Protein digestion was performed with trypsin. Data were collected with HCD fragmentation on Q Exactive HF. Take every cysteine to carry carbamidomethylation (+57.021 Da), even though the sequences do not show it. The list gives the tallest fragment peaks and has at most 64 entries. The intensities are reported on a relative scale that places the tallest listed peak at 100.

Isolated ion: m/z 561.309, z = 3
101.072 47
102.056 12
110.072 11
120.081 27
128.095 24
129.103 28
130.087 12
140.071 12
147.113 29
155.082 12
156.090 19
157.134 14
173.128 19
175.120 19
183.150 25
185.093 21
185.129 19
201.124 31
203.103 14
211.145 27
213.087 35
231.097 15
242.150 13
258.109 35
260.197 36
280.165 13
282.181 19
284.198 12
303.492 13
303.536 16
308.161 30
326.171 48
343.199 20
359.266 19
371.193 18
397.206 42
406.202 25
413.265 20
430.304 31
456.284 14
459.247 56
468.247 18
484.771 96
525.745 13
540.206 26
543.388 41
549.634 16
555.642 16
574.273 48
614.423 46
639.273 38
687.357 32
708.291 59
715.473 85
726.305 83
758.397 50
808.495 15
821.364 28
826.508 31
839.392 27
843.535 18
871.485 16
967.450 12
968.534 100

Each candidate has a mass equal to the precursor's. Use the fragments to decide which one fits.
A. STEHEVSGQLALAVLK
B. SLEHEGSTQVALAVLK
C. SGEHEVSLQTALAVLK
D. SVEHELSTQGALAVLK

C.

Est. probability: 0.99
What each peak is: imm Q = 101.072 | imm E = 102.056 | imm H = 110.072 | y1-H2O = 129.103 | y1-NH3 = 130.087 | y1 = 147.113 | y2 = 260.197 | int LAV = 284.198 | int LQT = 343.199 | y3 = 359.266 | y8-H2O^2 = 413.265 | y4 = 430.304 | b10-H2O^2 = 525.745 | b5 = 540.206 | y5 = 543.388 | y6 = 614.423 | b6 = 639.273 | b7-H2O = 708.291 | y7 = 715.473 | b7 = 726.305 | y8-NH3 = 826.508 | b8 = 839.392 | y8 = 843.535 | b9 = 967.450